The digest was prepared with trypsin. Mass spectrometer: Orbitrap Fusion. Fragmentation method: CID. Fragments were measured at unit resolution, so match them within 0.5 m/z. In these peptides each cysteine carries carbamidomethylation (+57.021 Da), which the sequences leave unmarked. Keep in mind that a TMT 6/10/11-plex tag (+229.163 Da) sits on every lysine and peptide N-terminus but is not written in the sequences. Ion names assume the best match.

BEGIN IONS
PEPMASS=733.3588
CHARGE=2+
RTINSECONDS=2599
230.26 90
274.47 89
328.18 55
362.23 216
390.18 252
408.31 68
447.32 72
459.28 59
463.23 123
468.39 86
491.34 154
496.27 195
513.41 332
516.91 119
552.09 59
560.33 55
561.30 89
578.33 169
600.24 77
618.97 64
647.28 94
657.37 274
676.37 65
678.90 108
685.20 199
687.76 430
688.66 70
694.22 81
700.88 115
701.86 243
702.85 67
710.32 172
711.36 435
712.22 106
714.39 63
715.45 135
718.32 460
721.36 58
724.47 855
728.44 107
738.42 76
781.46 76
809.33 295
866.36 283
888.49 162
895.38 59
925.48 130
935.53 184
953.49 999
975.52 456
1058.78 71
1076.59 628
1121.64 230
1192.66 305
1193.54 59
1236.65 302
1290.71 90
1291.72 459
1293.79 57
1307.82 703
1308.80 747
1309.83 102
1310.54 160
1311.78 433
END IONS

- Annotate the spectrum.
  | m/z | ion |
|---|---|
| 274.47 | y2 |
| 328.18 | y3-NH3 |
| 362.23 | a1 |
| 390.18 | b1 |
| 463.23 | a2 |
| 491.34 | b2 |
| 496.27 | y5-NH3 |
| 513.41 | y5 |
| 560.33 | b3-H2O |
| 578.33 | b3 |
| 600.24 | y6 |
| 657.37 | y7 |
| 710.32 | a4 or y8-H2O |
| 721.36 | b4-NH3 |
| 724.47 | precursor-H2O 2+ |
| 728.44 | y8 |
| 738.42 | b4 |
| 781.46 | a5 |
| 809.33 | b5 |
| 866.36 | b6 |
| 888.49 | y9 |
| 925.48 | a7 |
| 935.53 | b7-H2O |
| 953.49 | b7 |
| 975.52 | y10 |
| 1076.59 | y11 |
| 1121.64 | b9 |
| 1192.66 | b10 |
| 1193.54 | b10 iso1 |
| 1291.72 | b11 |

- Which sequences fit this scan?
  CTSCAGSPAAVR
Confidence: very high